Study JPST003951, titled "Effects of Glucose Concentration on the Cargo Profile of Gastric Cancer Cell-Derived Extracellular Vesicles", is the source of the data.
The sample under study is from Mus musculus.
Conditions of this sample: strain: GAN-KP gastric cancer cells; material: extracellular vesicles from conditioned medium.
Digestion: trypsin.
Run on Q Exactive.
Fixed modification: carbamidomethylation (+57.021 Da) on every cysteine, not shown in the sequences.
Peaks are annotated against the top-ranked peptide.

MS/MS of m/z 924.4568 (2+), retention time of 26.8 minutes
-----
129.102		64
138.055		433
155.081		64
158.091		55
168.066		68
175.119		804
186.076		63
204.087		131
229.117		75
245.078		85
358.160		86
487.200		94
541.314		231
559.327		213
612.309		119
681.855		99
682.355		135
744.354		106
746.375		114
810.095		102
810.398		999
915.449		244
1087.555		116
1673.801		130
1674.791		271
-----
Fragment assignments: y1 +R (175.12), y4 +RLD (559.33), y14++ (810.40), b2 +ID (229.12), b3 +E (358.16), b4 +E (487.20), b7 +TGV (744.35), b15 (1673.80), y1-NH3 (158.09), y4-H2O (541.31), y9-NH3 (1087.56), precursor-H2O++ (915.45), internal DE (245.08)
Best hit: IDEETGVIETSDRLDR
Confidence in the match: 0.90
Not ruled out: n/a
Modified residues: none; Calculated monoisotopic mass: 1846.8908 Da; Precursor mass error: +4.4 ppm; Matched intensity: 66%; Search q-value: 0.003; Protein's organism: Mus musculus; Observed mass: 1846.899 Da